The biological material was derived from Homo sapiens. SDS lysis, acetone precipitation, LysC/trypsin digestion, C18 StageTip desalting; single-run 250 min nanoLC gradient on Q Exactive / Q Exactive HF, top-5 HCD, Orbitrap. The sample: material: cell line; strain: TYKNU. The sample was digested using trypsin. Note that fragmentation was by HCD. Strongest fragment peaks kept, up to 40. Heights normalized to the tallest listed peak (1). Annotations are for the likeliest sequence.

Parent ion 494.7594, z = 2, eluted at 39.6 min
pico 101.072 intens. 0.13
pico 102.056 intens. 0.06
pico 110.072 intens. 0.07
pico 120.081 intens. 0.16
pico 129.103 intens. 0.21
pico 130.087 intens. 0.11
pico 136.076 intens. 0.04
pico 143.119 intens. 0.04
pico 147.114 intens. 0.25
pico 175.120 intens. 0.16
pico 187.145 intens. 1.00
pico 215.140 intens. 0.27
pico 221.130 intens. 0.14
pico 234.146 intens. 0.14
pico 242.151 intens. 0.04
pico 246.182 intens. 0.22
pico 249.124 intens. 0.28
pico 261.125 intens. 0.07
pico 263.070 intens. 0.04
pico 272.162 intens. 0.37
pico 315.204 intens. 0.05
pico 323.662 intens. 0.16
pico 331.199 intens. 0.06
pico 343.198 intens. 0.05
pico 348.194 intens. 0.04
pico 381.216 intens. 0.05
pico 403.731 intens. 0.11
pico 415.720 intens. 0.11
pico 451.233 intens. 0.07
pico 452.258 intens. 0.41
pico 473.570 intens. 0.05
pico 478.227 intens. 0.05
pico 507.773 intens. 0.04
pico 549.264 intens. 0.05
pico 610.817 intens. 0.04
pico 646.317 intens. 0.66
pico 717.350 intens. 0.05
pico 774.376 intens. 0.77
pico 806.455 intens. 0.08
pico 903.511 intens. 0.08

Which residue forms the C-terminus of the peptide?
R, arginine.

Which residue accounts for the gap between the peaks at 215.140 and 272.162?
gap=57.022; residue=glycine (G); residue mass=57.021

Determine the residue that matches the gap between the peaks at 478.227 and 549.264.
The spacing of 71.037 matches alanine (A), whose residue mass is 71.037.

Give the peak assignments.
175.120 y1, 478.227 y4, 549.264 y5, 646.317 y6, 323.662 y6²⁺, 717.350 y7, 774.376 y8, 215.140 b2, 272.162 b3, 343.198 b4, 187.145 a2, 315.204 a4, 242.151 LGA internal, 102.056 imm. E

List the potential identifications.
TLGAPASSER, 0.99

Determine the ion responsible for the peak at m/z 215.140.
The peak at m/z 215.140 is assigned to b2, which represents the first 2 residues (TL), charge 1+.

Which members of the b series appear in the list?
b2, b3 and b4.